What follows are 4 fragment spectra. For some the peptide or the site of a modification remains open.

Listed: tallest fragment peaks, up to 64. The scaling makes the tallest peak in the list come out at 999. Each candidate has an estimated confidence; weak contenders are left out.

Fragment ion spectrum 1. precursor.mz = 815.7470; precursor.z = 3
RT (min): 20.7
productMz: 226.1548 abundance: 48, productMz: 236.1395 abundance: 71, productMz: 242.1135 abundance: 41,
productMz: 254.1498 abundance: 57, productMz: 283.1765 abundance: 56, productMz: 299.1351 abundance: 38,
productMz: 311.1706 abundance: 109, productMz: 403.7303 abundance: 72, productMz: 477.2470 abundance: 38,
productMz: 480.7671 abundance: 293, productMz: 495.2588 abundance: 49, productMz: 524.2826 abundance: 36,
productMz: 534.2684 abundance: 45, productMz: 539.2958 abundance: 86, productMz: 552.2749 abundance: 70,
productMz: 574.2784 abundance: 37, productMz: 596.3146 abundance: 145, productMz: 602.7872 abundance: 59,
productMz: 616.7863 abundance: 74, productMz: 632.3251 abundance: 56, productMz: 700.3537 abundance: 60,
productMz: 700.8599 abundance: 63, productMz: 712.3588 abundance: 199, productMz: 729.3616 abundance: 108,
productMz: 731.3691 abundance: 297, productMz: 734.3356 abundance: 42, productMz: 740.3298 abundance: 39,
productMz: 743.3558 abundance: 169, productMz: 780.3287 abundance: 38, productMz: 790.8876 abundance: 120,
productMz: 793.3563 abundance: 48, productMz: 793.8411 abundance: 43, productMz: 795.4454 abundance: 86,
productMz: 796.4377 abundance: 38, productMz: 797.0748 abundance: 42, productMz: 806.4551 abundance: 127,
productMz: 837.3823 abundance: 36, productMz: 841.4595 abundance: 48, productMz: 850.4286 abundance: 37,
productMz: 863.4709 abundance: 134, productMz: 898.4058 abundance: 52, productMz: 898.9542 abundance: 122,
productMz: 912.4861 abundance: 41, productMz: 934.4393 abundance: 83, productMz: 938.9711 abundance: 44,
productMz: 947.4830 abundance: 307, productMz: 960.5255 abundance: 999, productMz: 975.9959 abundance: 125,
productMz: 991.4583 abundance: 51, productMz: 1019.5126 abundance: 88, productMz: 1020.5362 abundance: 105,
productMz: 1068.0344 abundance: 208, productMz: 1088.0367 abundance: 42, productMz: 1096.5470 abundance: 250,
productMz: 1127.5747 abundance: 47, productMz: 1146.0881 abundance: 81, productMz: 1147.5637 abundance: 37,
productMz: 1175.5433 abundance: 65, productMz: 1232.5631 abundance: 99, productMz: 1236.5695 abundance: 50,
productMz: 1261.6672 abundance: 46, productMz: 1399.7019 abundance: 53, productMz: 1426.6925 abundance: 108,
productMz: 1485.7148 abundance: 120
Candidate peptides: {"GPVGPSGPPGKDGTSGHPGPIGPP[Oxidation]GPR": "fair"}
Annotation:
productMz: 226.1548 abundance: 48 assignment: a3, productMz: 236.1395 abundance: 71 assignment: b3-H2O, productMz: 242.1135 abundance: 41 assignment: internal-GPS,
productMz: 254.1498 abundance: 57 assignment: b3, productMz: 283.1765 abundance: 56 assignment: a4, productMz: 299.1351 abundance: 38 assignment: internal-GPSG,
productMz: 311.1706 abundance: 109 assignment: b4, productMz: 403.7303 abundance: 72 assignment: y8++, productMz: 477.2470 abundance: 38 assignment: b6-H2O,
productMz: 480.7671 abundance: 293 assignment: y10++, productMz: 495.2588 abundance: 49 assignment: b6, productMz: 524.2826 abundance: 36 assignment: a7,
productMz: 534.2684 abundance: 45 assignment: b7-H2O, productMz: 539.2958 abundance: 86 assignment: y5, productMz: 552.2749 abundance: 70 assignment: b7,
productMz: 574.2784 abundance: 37 assignment: n/a, productMz: 596.3146 abundance: 145 assignment: y6, productMz: 602.7872 abundance: 59 assignment: n/a,
productMz: 616.7863 abundance: 74 assignment: n/a, productMz: 632.3251 abundance: 56 assignment: n/a, productMz: 700.3537 abundance: 60 assignment: y15++,
productMz: 700.8599 abundance: 63 assignment: y15++ isotope, productMz: 712.3588 abundance: 199 assignment: n/a, productMz: 729.3616 abundance: 108 assignment: n/a,
productMz: 731.3691 abundance: 297 assignment: y24+++, productMz: 734.3356 abundance: 42 assignment: n/a, productMz: 740.3298 abundance: 39 assignment: n/a,
productMz: 743.3558 abundance: 169 assignment: b17++, productMz: 780.3287 abundance: 38 assignment: n/a, productMz: 790.8876 abundance: 120 assignment: n/a,
productMz: 793.3563 abundance: 48 assignment: n/a, productMz: 793.8411 abundance: 43 assignment: n/a, productMz: 795.4454 abundance: 86 assignment: n/a,
productMz: 796.4377 abundance: 38 assignment: n/a, productMz: 797.0748 abundance: 42 assignment: n/a, productMz: 806.4551 abundance: 127 assignment: y8,
productMz: 837.3823 abundance: 36 assignment: n/a, productMz: 841.4595 abundance: 48 assignment: n/a, productMz: 850.4286 abundance: 37 assignment: y18++,
productMz: 863.4709 abundance: 134 assignment: y9, productMz: 898.4058 abundance: 52 assignment: n/a, productMz: 898.9542 abundance: 122 assignment: y19++,
productMz: 912.4861 abundance: 41 assignment: n/a, productMz: 934.4393 abundance: 83 assignment: n/a, productMz: 938.9711 abundance: 44 assignment: y20-NH3++,
productMz: 947.4830 abundance: 307 assignment: y20++, productMz: 960.5255 abundance: 999 assignment: y10, productMz: 975.9959 abundance: 125 assignment: y21++,
productMz: 991.4583 abundance: 51 assignment: n/a, productMz: 1019.5126 abundance: 88 assignment: y22++, productMz: 1020.5362 abundance: 105 assignment: n/a,
productMz: 1068.0344 abundance: 208 assignment: y23++, productMz: 1088.0367 abundance: 42 assignment: y24-NH3++, productMz: 1096.5470 abundance: 250 assignment: y24++,
productMz: 1127.5747 abundance: 47 assignment: n/a, productMz: 1146.0881 abundance: 81 assignment: y25++, productMz: 1147.5637 abundance: 37 assignment: n/a,
productMz: 1175.5433 abundance: 65 assignment: n/a, productMz: 1232.5631 abundance: 99 assignment: n/a, productMz: 1236.5695 abundance: 50 assignment: n/a,
productMz: 1261.6672 abundance: 46 assignment: n/a, productMz: 1399.7019 abundance: 53 assignment: y15, productMz: 1426.6925 abundance: 108 assignment: n/a,
productMz: 1485.7148 abundance: 120 assignment: b17

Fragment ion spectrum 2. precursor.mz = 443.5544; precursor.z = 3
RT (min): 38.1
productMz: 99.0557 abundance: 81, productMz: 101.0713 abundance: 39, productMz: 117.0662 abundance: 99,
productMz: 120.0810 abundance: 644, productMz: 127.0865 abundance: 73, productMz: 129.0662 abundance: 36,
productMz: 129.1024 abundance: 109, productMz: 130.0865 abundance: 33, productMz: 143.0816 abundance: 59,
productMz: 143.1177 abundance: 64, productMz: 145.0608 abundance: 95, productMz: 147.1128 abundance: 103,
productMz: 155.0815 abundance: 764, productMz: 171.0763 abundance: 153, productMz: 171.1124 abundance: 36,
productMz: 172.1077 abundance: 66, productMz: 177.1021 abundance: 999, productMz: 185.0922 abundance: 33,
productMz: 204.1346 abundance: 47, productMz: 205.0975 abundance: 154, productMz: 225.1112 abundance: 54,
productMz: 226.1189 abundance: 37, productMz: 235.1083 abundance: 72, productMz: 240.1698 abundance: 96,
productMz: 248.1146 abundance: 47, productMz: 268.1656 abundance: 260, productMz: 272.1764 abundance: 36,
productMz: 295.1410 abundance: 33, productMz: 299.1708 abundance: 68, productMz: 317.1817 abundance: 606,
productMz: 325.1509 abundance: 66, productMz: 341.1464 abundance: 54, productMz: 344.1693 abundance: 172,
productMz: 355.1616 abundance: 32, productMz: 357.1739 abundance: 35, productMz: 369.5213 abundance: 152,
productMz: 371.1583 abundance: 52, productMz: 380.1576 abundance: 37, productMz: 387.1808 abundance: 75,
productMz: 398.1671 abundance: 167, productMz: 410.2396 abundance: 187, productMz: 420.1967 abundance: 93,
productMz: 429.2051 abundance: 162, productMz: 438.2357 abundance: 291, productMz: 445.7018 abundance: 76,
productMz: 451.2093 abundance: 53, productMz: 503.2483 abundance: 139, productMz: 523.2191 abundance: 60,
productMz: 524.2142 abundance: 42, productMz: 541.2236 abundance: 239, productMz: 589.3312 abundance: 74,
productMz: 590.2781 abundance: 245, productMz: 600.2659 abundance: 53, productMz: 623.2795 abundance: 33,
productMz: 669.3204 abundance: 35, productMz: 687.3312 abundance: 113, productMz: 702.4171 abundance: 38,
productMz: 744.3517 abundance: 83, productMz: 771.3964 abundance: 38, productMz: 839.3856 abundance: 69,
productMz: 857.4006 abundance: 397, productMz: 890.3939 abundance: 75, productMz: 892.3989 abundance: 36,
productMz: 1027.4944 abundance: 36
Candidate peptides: {"GFPGLP[Oxidation]GPSGEP[Oxidation]GK": "good"}
Calculated monoisotopic mass: 1327.6408 Da | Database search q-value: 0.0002
Annotation:
productMz: 99.0557 abundance: 81 assignment: n/a, productMz: 101.0713 abundance: 39 assignment: n/a, productMz: 117.0662 abundance: 99 assignment: internal-SG-CO,
productMz: 120.0810 abundance: 644 assignment: imm(F), productMz: 127.0865 abundance: 73 assignment: internal-PG-CO, productMz: 129.0662 abundance: 36 assignment: n/a,
productMz: 129.1024 abundance: 109 assignment: y1-H2O, productMz: 130.0865 abundance: 33 assignment: y1-NH3, productMz: 143.0816 abundance: 59 assignment: internal-P[Oxidation]G-CO,
productMz: 143.1177 abundance: 64 assignment: internal-GL-CO, productMz: 145.0608 abundance: 95 assignment: internal-SG, productMz: 147.1128 abundance: 103 assignment: y1,
productMz: 155.0815 abundance: 764 assignment: internal-PG, productMz: 171.0763 abundance: 153 assignment: internal-P[Oxidation]G, productMz: 171.1124 abundance: 36 assignment: internal-GL,
productMz: 172.1077 abundance: 66 assignment: n/a, productMz: 177.1021 abundance: 999 assignment: a2, productMz: 185.0922 abundance: 33 assignment: internal-PS,
productMz: 204.1346 abundance: 47 assignment: y2, productMz: 205.0975 abundance: 154 assignment: b2, productMz: 225.1112 abundance: 54 assignment: n/a,
productMz: 226.1189 abundance: 37 assignment: n/a, productMz: 235.1083 abundance: 72 assignment: n/a, productMz: 240.1698 abundance: 96 assignment: n/a,
productMz: 248.1146 abundance: 47 assignment: n/a, productMz: 268.1656 abundance: 260 assignment: internal-PGL, productMz: 272.1764 abundance: 36 assignment: n/a,
productMz: 295.1410 abundance: 33 assignment: n/a, productMz: 299.1708 abundance: 68 assignment: y3-H2O, productMz: 317.1817 abundance: 606 assignment: y3,
productMz: 325.1509 abundance: 66 assignment: n/a, productMz: 341.1464 abundance: 54 assignment: n/a, productMz: 344.1693 abundance: 172 assignment: y7++,
productMz: 355.1616 abundance: 32 assignment: internal-P[Oxidation]GPS, productMz: 357.1739 abundance: 35 assignment: n/a, productMz: 369.5213 abundance: 152 assignment: n/a,
productMz: 371.1583 abundance: 52 assignment: internal-PSGE, productMz: 380.1576 abundance: 37 assignment: n/a, productMz: 387.1808 abundance: 75 assignment: n/a,
productMz: 398.1671 abundance: 167 assignment: n/a, productMz: 410.2396 abundance: 187 assignment: n/a, productMz: 420.1967 abundance: 93 assignment: y9-H2O++,
productMz: 429.2051 abundance: 162 assignment: y9++, productMz: 438.2357 abundance: 291 assignment: internal-PGLP[Oxidation]G, productMz: 445.7018 abundance: 76 assignment: n/a,
productMz: 451.2093 abundance: 53 assignment: n/a, productMz: 503.2483 abundance: 139 assignment: y5, productMz: 523.2191 abundance: 60 assignment: n/a,
productMz: 524.2142 abundance: 42 assignment: n/a, productMz: 541.2236 abundance: 239 assignment: internal-P[Oxidation]GPSGE, productMz: 589.3312 abundance: 74 assignment: n/a,
productMz: 590.2781 abundance: 245 assignment: y6, productMz: 600.2659 abundance: 53 assignment: n/a, productMz: 623.2795 abundance: 33 assignment: n/a,
productMz: 669.3204 abundance: 35 assignment: y7-H2O, productMz: 687.3312 abundance: 113 assignment: y7, productMz: 702.4171 abundance: 38 assignment: n/a,
productMz: 744.3517 abundance: 83 assignment: y8, productMz: 771.3964 abundance: 38 assignment: n/a, productMz: 839.3856 abundance: 69 assignment: y9-H2O,
productMz: 857.4006 abundance: 397 assignment: y9, productMz: 890.3939 abundance: 75 assignment: n/a, productMz: 892.3989 abundance: 36 assignment: n/a,
productMz: 1027.4944 abundance: 36 assignment: n/a

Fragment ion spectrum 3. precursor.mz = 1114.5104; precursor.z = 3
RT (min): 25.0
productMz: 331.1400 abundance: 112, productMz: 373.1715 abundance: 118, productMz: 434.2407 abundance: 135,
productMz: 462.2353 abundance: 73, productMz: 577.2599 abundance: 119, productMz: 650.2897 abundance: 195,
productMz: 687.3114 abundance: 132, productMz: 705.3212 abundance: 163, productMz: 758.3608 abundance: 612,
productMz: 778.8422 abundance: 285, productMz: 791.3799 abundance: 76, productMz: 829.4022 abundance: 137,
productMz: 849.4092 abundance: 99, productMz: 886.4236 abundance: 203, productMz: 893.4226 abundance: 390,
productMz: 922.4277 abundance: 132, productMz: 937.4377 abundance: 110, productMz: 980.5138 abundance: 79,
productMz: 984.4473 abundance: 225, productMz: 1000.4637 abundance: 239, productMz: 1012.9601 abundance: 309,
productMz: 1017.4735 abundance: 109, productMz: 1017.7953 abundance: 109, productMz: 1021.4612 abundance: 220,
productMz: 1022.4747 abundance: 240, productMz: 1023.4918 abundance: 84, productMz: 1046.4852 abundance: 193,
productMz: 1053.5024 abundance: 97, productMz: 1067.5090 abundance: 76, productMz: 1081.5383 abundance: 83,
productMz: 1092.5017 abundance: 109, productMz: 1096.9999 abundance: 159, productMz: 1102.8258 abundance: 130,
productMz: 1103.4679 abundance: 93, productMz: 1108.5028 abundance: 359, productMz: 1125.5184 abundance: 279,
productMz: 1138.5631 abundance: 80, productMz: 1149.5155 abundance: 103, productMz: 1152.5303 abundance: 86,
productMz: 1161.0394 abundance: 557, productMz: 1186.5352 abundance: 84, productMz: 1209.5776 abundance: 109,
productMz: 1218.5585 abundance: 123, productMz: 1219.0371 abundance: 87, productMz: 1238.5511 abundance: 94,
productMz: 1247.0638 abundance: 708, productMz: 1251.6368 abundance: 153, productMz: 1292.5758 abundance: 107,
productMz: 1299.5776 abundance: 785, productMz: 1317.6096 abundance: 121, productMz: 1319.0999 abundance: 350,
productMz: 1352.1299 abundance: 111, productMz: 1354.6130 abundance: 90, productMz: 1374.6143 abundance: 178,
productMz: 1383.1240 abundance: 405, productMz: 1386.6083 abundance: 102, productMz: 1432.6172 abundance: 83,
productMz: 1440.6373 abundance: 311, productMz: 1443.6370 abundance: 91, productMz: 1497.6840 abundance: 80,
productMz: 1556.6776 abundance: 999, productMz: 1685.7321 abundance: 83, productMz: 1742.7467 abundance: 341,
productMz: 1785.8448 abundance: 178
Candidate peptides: no reliable match

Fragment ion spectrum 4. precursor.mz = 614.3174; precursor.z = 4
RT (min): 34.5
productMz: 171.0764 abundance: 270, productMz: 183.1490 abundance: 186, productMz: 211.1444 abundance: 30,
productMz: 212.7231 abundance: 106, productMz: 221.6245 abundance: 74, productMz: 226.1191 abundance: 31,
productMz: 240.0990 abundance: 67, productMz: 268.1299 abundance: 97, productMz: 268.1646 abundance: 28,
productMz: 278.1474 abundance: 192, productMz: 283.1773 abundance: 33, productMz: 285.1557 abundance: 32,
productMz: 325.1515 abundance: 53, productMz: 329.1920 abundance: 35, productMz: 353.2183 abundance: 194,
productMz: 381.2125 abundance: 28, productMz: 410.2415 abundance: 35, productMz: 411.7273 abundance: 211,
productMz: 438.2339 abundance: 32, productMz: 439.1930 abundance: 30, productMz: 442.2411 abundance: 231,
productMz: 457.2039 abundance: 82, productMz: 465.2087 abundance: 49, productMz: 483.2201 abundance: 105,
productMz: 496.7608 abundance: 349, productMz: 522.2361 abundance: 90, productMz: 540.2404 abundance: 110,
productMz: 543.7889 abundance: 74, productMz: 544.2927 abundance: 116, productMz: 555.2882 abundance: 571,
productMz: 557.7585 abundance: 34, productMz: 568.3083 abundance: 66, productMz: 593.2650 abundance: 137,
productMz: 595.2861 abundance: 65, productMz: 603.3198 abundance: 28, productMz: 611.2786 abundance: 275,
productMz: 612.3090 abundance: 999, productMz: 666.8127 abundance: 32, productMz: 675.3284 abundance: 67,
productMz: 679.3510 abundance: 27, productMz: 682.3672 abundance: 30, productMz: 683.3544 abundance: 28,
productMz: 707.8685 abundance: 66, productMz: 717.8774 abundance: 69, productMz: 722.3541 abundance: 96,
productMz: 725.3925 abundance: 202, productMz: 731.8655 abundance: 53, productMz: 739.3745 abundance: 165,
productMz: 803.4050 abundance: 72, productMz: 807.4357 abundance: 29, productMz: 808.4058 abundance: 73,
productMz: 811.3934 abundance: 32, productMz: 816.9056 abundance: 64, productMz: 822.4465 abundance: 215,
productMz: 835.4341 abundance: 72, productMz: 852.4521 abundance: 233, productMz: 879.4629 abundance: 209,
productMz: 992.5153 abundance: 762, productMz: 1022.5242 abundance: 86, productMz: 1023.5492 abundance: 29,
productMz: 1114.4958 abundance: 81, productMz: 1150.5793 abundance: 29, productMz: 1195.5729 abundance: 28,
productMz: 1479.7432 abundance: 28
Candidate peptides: {"GPP[Oxidation]GSAGAPGKDGLNGLP[Oxidation]GPIGP[Oxidation]P[Oxidation]GPR": "tentative", "GP[Oxidation]PGSAGAPGKDGLNGLP[Oxidation]GPIGP[Oxidation]P[Oxidation]GPR": "speculative"}
Annotation, taking the likeliest candidate:
productMz: 171.0764 abundance: 270 assignment: internal-P[Oxidation]G, productMz: 183.1490 abundance: 186 assignment: internal-PI-CO, productMz: 211.1444 abundance: 30 assignment: internal-PI,
productMz: 212.7231 abundance: 106 assignment: n/a, productMz: 221.6245 abundance: 74 assignment: y4++, productMz: 226.1191 abundance: 31 assignment: internal-GAP,
productMz: 240.0990 abundance: 67 assignment: n/a, productMz: 268.1299 abundance: 97 assignment: b3, productMz: 268.1646 abundance: 28 assignment: internal-GPI,
productMz: 278.1474 abundance: 192 assignment: y5++, productMz: 283.1773 abundance: 33 assignment: internal-PGK, productMz: 285.1557 abundance: 32 assignment: internal-GLN,
productMz: 325.1515 abundance: 53 assignment: b4, productMz: 329.1920 abundance: 35 assignment: y3, productMz: 353.2183 abundance: 194 assignment: n/a,
productMz: 381.2125 abundance: 28 assignment: internal-LP[Oxidation]GP, productMz: 410.2415 abundance: 35 assignment: n/a, productMz: 411.7273 abundance: 211 assignment: y8++,
productMz: 438.2339 abundance: 32 assignment: internal-P[Oxidation]GPIG, productMz: 439.1930 abundance: 30 assignment: n/a, productMz: 442.2411 abundance: 231 assignment: y4,
productMz: 457.2039 abundance: 82 assignment: internal-P[Oxidation]GSAGA, productMz: 465.2087 abundance: 49 assignment: b6-H2O, productMz: 483.2201 abundance: 105 assignment: b6,
productMz: 496.7608 abundance: 349 assignment: y10++, productMz: 522.2361 abundance: 90 assignment: n/a, productMz: 540.2404 abundance: 110 assignment: b7,
productMz: 543.7889 abundance: 74 assignment: n/a, productMz: 544.2927 abundance: 116 assignment: n/a, productMz: 555.2882 abundance: 571 assignment: y5,
productMz: 557.7585 abundance: 34 assignment: n/a, productMz: 568.3083 abundance: 66 assignment: internal-PGKDGL, productMz: 593.2650 abundance: 137 assignment: b8-H2O,
productMz: 595.2861 abundance: 65 assignment: y6-NH3, productMz: 603.3198 abundance: 28 assignment: n/a, productMz: 611.2786 abundance: 275 assignment: b8,
productMz: 612.3090 abundance: 999 assignment: y6, productMz: 666.8127 abundance: 32 assignment: b16-NH3++, productMz: 675.3284 abundance: 67 assignment: b16++,
productMz: 679.3510 abundance: 27 assignment: n/a, productMz: 682.3672 abundance: 30 assignment: n/a, productMz: 683.3544 abundance: 28 assignment: n/a,
productMz: 707.8685 abundance: 66 assignment: n/a, productMz: 717.8774 abundance: 69 assignment: n/a, productMz: 722.3541 abundance: 96 assignment: n/a,
productMz: 725.3925 abundance: 202 assignment: y7, productMz: 731.8655 abundance: 53 assignment: b17++, productMz: 739.3745 abundance: 165 assignment: n/a,
productMz: 803.4050 abundance: 72 assignment: n/a, productMz: 807.4357 abundance: 29 assignment: n/a, productMz: 808.4058 abundance: 73 assignment: n/a,
productMz: 811.3934 abundance: 32 assignment: n/a, productMz: 816.9056 abundance: 64 assignment: b19++, productMz: 822.4465 abundance: 215 assignment: y8,
productMz: 835.4341 abundance: 72 assignment: n/a, productMz: 852.4521 abundance: 233 assignment: n/a, productMz: 879.4629 abundance: 209 assignment: y9,
productMz: 992.5153 abundance: 762 assignment: y10, productMz: 1022.5242 abundance: 86 assignment: n/a, productMz: 1023.5492 abundance: 29 assignment: n/a,
productMz: 1114.4958 abundance: 81 assignment: n/a, productMz: 1150.5793 abundance: 29 assignment: y25++, productMz: 1195.5729 abundance: 28 assignment: n/a,
productMz: 1479.7432 abundance: 28 assignment: n/a

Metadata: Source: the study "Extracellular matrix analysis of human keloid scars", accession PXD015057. The analysed material came from Homo sapiens. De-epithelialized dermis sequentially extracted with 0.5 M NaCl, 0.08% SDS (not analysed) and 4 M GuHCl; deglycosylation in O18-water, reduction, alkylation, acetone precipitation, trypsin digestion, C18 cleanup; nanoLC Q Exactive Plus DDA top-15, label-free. Proteolytic enzyme: trypsin.